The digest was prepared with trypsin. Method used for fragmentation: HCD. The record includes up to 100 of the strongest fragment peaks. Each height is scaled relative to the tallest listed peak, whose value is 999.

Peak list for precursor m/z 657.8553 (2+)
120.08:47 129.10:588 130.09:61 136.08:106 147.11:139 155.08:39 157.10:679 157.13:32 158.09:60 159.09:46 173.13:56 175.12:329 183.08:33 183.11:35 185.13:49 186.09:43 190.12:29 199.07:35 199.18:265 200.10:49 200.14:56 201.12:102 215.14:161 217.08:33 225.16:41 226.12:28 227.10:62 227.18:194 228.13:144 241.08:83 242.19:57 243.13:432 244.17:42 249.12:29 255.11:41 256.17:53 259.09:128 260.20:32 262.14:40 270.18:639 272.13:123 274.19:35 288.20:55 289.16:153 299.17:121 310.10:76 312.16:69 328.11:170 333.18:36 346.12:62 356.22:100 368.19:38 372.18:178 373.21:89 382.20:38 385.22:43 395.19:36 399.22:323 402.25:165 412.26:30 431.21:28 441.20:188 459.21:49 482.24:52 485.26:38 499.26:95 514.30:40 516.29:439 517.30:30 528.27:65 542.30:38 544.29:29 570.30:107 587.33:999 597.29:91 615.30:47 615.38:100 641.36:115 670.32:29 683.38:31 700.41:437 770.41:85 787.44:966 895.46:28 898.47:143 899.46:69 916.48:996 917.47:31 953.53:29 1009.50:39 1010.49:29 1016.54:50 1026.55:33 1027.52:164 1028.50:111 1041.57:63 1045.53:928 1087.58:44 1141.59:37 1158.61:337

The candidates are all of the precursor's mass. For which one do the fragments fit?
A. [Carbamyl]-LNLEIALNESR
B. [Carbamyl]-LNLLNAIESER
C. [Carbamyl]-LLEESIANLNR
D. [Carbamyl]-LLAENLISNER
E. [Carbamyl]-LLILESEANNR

Answer: C ([Carbamyl]-LLEESIANLNR). A count of matched b and y ions gives 3 for A, 3 for B, 16 for C, 5 for D and 7 for E.

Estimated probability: 99%
Ion assignments:
a(1)+ 129.10
b(1)+ 157.10
internal IA-CO 157.13
y(1)-NH3+ 158.09
internal SI-CO 173.13
y(1)+ 175.12
internal SI-H2O 183.11
internal IA 185.13
internal AN 186.09
internal ES-H2O 199.07
internal NL-CO 200.14
internal SI 201.12
internal LE-CO 215.14
internal ES 217.08
internal NL 228.13
internal EE-H2O 241.08
a(2)+ 242.19
internal LE 243.13
internal EE 259.09
b(2)+ 270.18
y(2)-NH3+ 272.13
y(2)+ 289.16
internal IAN 299.17
internal EES-H2O 328.11
internal EES 346.12
internal LEE 372.18
y(3)-NH3+ 385.22
b(3)+ 399.22
y(3)+ 402.25
internal IANL 412.26
internal LEES 459.21
y(4)-NH3+ 499.26
y(4)+ 516.29
b(4)+ 528.27
y(5)-NH3+ 570.30
y(5)+ 587.33
b(5)-H2O+ 597.29
b(5)+ 615.30
y(6)-NH3+ 683.38
y(6)+ 700.41
y(7)-NH3+ 770.41
y(7)+ 787.44
b(8)-H2O+ 895.46
y(8)-H2O+ 898.47
y(8)-NH3+ 899.46
y(8)+ 916.48
b(9)+ 1026.55
y(9)-H2O+ 1027.52
y(9)-NH3+ 1028.50
y(9)+ 1045.53
y(10)-NH3+ 1141.59
y(10)+ 1158.61